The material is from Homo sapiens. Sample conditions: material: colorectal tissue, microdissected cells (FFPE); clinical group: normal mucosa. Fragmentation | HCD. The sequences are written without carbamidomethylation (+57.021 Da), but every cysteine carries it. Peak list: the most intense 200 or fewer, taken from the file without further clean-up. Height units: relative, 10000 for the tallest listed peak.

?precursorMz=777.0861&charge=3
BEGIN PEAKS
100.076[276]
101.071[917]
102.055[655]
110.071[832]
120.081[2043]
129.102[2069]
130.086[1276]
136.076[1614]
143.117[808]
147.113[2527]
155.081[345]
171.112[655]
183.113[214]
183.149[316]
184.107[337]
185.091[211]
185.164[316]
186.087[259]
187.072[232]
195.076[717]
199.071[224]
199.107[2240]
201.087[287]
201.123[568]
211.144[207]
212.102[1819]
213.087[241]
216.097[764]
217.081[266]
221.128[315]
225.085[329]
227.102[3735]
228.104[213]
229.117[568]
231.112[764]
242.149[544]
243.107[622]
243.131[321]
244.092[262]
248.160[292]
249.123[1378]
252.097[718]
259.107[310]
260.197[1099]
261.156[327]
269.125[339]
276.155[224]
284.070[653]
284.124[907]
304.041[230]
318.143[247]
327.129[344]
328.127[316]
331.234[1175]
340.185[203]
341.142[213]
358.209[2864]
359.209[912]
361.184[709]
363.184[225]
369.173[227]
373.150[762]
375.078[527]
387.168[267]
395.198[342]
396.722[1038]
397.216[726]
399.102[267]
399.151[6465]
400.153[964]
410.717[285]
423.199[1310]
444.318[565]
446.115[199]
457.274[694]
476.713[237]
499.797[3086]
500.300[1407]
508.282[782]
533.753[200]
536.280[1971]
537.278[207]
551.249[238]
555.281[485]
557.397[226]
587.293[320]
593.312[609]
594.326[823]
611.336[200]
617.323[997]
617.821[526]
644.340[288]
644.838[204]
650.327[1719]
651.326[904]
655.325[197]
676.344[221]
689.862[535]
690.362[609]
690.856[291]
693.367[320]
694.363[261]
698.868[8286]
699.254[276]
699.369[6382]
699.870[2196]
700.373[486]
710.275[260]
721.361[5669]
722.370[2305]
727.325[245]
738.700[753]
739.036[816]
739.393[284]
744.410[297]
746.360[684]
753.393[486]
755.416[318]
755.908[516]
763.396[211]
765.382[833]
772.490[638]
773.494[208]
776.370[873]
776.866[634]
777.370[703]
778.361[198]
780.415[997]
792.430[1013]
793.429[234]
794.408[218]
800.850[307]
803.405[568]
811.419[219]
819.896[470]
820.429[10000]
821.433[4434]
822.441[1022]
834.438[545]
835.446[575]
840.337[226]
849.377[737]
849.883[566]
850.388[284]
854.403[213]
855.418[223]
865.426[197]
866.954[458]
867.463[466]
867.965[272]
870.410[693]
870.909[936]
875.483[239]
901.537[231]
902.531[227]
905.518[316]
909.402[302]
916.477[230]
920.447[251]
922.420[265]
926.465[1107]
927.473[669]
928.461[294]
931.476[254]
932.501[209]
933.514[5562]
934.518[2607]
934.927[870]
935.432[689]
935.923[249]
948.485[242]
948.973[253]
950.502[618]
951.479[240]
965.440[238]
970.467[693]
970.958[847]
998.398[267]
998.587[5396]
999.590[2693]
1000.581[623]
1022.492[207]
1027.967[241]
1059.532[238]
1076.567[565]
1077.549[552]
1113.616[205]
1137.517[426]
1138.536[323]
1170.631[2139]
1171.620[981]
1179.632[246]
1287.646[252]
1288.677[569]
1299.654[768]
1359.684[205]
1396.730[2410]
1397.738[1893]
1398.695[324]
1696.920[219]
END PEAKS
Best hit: AVDHINAVIPEGDPENTLLALK
Chance of being right: 99%
Formula: C103H169N27O34
Calculated mass: 2328.2325 Da
Intensity explained: 63%
Assigned peaks: y1 at 147.113, y2 at 260.197, y3 at 331.234, y4 at 444.318, y5 at 557.397, y7 at 772.490, y8 at 901.537, y9 at 998.587, y9²⁺ at 499.797, y10 at 1113.616, y11 at 1170.631, y13 at 1396.730, y13²⁺ at 698.868, y14²⁺ at 755.416, b2 at 171.112, b4 at 423.199, b4²⁺ at 212.102, b5 at 536.280, b6 at 650.327, b7 at 721.361, b7²⁺ at 361.184, b8 at 820.429, b8²⁺ at 410.717, b9 at 933.514, y1-H2O at 129.102, y1-NH3 at 130.086, y13-H2O²⁺ at 689.862, y13-NH3²⁺ at 690.362, b8-NH3 at 803.405, a2 at 143.117, a7 at 693.367, a8 at 792.430, a9 at 905.518, internal IP-CO at 183.149, internal DP-CO at 185.091, internal NA at 186.087, internal EG at 187.072, internal PE-CO at 199.107, internal IP at 211.144, internal DP at 213.087, internal NT at 216.097, internal PE at 227.102, internal EN at 244.092, internal PEG at 284.124, internal IPE at 340.185, internal PEN at 341.142, internal PEGD at 399.151, Imm-E at 102.055, Imm-H at 110.071, internal PE+i at 228.104, internal PEGD+i at 400.153, y9²⁺+i at 500.300, b6+i at 651.326, y13²⁺+i at 699.369, y13²⁺+2i at 699.870, y13²⁺+3i at 700.373, b7+i at 722.370, y7+i at 773.494, a8+i at 793.429, b8+i at 821.433, b8+2i at 822.441, b9+i at 934.518, y9+i at 999.590, y13+i at 1397.738